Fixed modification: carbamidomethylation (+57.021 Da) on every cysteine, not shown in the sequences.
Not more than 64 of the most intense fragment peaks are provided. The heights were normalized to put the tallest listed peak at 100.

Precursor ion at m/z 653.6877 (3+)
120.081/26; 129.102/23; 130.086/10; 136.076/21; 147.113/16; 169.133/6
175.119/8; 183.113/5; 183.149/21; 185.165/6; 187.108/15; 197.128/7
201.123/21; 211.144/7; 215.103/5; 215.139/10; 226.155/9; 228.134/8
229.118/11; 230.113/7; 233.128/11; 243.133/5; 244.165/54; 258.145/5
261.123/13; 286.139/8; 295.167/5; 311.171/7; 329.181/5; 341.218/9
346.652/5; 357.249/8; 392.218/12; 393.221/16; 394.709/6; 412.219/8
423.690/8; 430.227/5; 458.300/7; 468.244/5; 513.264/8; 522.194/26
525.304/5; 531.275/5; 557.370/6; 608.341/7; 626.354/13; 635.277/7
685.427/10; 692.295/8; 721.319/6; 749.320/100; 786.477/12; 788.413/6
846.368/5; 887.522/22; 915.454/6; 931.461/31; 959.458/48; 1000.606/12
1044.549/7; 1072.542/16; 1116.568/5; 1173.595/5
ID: [Acetyl]-GSYGDLGGPIITTQVTIPK (90%)
Chemical formula: C88H143N21O29; Share of listed intensity explained: 71%; Protein match: Heterogeneous nuclear ribonucleoprotein K (HNRNPK, P61978); Protein's organism: Homo sapiens
Explained peaks: 749.320: b8, 244.165: y2, 959.458: b10, 931.461: a10, 522.194: b5, 129.102: y1-H2O, 887.522: y8, 201.123: int. VT, 183.149: int. PI-CO, 136.076: Y immonium, 147.113: y1, 1072.542: b11, 1000.606: y9, 786.477: y7, 229.118: int. DL, 130.086: y1-NH3, 215.139: int. IT, 685.427: y6, 226.155: y2-H2O, 357.249: y3, 692.295: b7, 286.139: int. GDL, 228.134: int. QV, 211.144: int. PI, 1044.549: a11, 197.128: int. IT-H2O, 311.171: int. TQV-H2O, 458.300: y4, 635.277: b6, 230.113: int. TQ, 557.370: y5, 721.319: a8, 183.113: int. VT-H2O, 1173.595: b12, 329.181: int. TQV, 846.368: b9

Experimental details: The material is from Homo sapiens. Experimental condition: run type: fraction series; strain: HEK293; material: cells; dose: 250 µg peptide; fraction: 05. Proteins were proteolysed with trypsin. Peptides were fragmented with HCD.